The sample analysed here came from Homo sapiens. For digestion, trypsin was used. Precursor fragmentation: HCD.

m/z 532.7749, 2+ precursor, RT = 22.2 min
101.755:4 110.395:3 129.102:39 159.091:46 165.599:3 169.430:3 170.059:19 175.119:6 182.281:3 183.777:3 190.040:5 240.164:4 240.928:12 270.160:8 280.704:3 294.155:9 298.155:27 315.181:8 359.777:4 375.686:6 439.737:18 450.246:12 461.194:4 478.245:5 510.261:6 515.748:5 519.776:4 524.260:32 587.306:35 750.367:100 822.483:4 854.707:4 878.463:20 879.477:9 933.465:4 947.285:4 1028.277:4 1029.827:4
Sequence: WKYHQFR
Match probability: 0.98
Monoisotopic mass: 1063.5352 Da
Mass error: +0.1 ppm
Intensity explained: 66%
Bonds covered: 5 of 6
Source protein: NEDD4-like E3 ubiquitin-protein ligase WWP2 (WWP2, O00308)
Protein positions: 497-503
Protein's organism: Homo sapiens
Measured neutral mass: 1063.535 Da
Order not fixed by the main ion series: Q5-F6
Identified fragments: 159.091 (Imm-W); 175.119 (y1); 294.155 (y4^2+); 298.155 (b2-NH3); 315.181 (b2); 375.686 (y5^2+); 439.737 (y6^2+); 450.246 (y3); 478.245 (b3); 524.260 (p-NH3^2+); 587.306 (y4); 750.367 (y5); 878.463 (y6)